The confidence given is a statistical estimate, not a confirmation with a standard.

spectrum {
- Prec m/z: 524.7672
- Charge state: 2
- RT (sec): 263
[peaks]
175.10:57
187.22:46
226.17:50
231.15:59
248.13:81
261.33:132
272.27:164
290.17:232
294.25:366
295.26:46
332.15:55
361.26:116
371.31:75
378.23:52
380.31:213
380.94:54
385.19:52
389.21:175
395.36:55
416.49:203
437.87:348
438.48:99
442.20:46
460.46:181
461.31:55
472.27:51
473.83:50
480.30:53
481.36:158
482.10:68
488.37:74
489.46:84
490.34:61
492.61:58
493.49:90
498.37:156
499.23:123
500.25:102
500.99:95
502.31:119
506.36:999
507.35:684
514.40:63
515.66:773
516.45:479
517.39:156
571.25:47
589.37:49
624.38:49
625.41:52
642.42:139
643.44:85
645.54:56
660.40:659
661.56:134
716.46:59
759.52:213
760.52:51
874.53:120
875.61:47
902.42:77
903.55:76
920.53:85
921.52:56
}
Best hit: SSDVEAAKNK (firm)
Precursor error: +0.2 ppm | Matched intensity: 43% | Cleavages seen: 7 of 9 | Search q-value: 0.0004 | Measured neutral mass: 1047.520 Da | Order taken from the database: E5-A6, A7-K8
Matched peaks: [(515.66, "precursor-18^2"), (660.40, "y6"), (437.87, "y8^2"), (290.17, "b3"), (380.31, "y7^2"), (759.52, "y7"), (460.46, "y4"), (389.21, "b4"), (272.27, "b3-18"), (481.36, "y9^2"), (642.42, "y6-18 or b7-18"), (661.56, "y6 iso1"), (261.33, "y2"), (874.53, "y8"), (361.26, "a4"), (902.42, "b9"), (514.40, "y5-17"), (175.10, "b2"), (461.31, "y4 iso1"), (589.37, "b6"), (875.61, "y8 iso1"), (571.25, "b6-18")]

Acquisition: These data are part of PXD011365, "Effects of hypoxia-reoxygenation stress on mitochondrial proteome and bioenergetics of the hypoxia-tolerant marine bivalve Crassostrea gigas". Sample origin: Magallana gigas. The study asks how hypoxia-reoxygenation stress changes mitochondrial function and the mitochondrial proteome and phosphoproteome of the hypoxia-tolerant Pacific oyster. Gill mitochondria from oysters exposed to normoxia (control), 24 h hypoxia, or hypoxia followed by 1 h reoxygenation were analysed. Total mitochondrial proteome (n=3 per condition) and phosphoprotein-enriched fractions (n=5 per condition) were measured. The peptides come from proteins digested with trypsin. The experiment used CID for fragmentation. Fragments were measured at unit resolution, so match them within 0.5 m/z.